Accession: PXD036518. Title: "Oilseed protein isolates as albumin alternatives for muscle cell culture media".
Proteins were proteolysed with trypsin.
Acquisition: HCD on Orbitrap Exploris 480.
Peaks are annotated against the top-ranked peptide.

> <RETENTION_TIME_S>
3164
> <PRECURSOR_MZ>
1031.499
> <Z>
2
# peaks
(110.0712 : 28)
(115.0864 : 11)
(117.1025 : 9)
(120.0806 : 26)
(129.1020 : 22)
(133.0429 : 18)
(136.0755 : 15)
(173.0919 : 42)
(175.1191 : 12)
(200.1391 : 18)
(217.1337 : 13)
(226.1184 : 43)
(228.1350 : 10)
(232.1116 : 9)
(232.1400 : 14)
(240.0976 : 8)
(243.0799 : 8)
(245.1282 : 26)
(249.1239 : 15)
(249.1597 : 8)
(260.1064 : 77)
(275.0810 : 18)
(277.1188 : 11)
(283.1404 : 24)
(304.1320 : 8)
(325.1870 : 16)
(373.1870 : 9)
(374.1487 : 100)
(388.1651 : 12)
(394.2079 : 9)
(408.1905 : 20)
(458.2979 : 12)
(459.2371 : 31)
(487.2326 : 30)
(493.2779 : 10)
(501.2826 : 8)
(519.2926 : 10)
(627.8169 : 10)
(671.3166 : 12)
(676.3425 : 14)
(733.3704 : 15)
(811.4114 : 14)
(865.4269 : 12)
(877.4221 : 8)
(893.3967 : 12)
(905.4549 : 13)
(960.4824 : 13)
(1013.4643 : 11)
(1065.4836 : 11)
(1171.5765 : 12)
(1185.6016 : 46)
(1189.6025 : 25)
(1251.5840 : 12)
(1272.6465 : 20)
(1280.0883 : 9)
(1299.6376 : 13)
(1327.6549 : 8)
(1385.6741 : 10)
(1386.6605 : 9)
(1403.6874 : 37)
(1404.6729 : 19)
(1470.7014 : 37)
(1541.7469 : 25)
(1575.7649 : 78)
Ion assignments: 374.1487 = b3; 1575.7649 = y14; 260.1064 = b2; 173.0919 = y2; 459.2371 = a4; 487.2326 = b4; 120.0806 = F immonium; 133.0429 = C(cam) immonium; 325.1870 = internal NIP; 733.3704 = internal PFQKTM; 811.4114 = b7; 905.4549 = y8; 1251.5840 = y11; 388.1651 = internal C[Carbamidomethyl]NI; 671.3166 = internal PQVSVC[Carbamidomethyl]; 1065.4836 = y9; 373.1870 = internal PFQ; 232.1116 = a2; 501.2826 = internal PFQK; 304.1320 = y3
Ranking: {"VC[Carbamidomethyl]NIPQVSVC[Carbamidomethyl]PFQKTMPG": "fairly high, 90%"}
Molecular formula: C89H144N24O26S3; Calculated mass: 2060.9846 Da; Bond coverage: 8 of 17; Stretches of unproven order: V1-C2, P5-V7, S8-V9, P11-T15, P17-G18